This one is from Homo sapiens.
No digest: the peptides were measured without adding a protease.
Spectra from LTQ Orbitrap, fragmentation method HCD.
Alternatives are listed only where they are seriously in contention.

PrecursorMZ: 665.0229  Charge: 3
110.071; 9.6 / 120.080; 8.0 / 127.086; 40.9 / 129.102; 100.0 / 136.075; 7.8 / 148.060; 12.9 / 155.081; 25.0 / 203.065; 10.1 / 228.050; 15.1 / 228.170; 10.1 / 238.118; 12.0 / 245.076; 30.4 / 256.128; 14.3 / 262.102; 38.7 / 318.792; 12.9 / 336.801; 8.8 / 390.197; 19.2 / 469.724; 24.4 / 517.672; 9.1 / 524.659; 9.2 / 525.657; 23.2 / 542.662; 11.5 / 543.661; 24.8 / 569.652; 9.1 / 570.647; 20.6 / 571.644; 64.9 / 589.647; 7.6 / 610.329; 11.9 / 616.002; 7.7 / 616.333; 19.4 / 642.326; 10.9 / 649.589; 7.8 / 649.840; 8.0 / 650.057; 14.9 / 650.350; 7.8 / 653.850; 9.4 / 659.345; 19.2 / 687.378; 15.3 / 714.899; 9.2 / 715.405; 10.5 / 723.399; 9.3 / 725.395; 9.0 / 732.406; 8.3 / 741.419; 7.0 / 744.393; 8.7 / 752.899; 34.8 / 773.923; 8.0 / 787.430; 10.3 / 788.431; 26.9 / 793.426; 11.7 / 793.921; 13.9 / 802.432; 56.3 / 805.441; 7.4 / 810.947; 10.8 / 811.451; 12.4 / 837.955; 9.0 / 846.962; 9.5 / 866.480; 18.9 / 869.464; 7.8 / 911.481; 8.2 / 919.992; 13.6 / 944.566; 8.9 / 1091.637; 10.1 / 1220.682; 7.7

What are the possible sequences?
  GPTQEFKKRTTVMVKNE, probability 99%

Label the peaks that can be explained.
{"120.080": "immonium F", "127.086": "a(2)", "148.060": "y(1)", "155.081": "b(2)", "228.170": "internal VK", "238.118": "b(3)-H2O", "245.076": "y(2)-NH3", "256.128": "b(3)", "262.102": "y(2)", "390.197": "y(3)", "659.345": "parent-NH3^3", "687.378": "b(12)^2", "732.406": "y(12)-NH3^2", "752.899": "b(13)^2", "793.426": "b(14)-H2O^2", "793.921": "b(14)-NH3^2", "802.432": "b(14)^2", "805.441": "y(13)^2", "866.480": "b(15)^2", "869.464": "y(14)^2", "911.481": "y(15)-NH3^2", "919.992": "y(15)^2"}

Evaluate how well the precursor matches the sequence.
With a calculated m/z of 665.0227, the error comes to +0.3 ppm.